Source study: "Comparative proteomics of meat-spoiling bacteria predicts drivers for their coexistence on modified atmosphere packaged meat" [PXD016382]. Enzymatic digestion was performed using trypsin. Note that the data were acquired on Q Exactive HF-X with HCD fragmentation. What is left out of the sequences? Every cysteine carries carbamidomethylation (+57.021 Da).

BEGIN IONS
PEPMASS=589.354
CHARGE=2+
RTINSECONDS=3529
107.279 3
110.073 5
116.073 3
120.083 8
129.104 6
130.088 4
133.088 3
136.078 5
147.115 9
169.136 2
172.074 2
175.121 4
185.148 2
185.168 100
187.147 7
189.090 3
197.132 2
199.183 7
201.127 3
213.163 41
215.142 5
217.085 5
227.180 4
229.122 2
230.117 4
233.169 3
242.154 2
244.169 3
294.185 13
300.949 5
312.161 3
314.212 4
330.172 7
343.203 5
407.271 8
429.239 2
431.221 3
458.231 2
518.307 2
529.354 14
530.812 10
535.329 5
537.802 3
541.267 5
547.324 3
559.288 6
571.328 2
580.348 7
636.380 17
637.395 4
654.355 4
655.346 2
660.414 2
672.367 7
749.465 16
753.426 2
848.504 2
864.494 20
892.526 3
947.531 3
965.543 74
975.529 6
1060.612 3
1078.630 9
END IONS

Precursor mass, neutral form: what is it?
By the relation M = (m/z − 1.00728) × 2, M is 1176.693 Da.

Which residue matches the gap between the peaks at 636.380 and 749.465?
Measured gap 113.085 versus residue mass 113.084: a match to leucine or isoleucine (L/I).

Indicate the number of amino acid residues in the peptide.
10 residues in total.

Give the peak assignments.
y1 at 147.115; y2 at 294.185; y3 at 407.271; y4 at 535.329; y5 at 636.380; y6 at 749.465; y7 at 864.494; y8 at 965.543; y9 at 1078.630; b2 at 213.163; b3 at 314.212; b4 at 429.239; y1-H2O at 129.104; y1-NH3 at 130.088; y4-NH3 at 518.307; y8-H2O at 947.531; y9-H2O at 1060.612; y9-H2O(2+) at 530.812; b7-H2O at 753.426; a2 at 185.168; parent-H2O(2+) at 580.348; int LT-CO at 187.147; int TD-CO at 189.090; int LT-H2O at 197.132; int DL-CO at 201.127; int LT at 215.142; int TD at 217.085; int DL at 229.122; int TQ at 230.117; int QI at 242.154; int LTD-H2O at 312.161; int LTD at 330.172; int LTQ at 343.203; int TDLT at 431.221; int DLTQ at 458.231; imm F at 120.083

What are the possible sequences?
VLTDLTQIFK
How sure: 99%
Other candidates: none found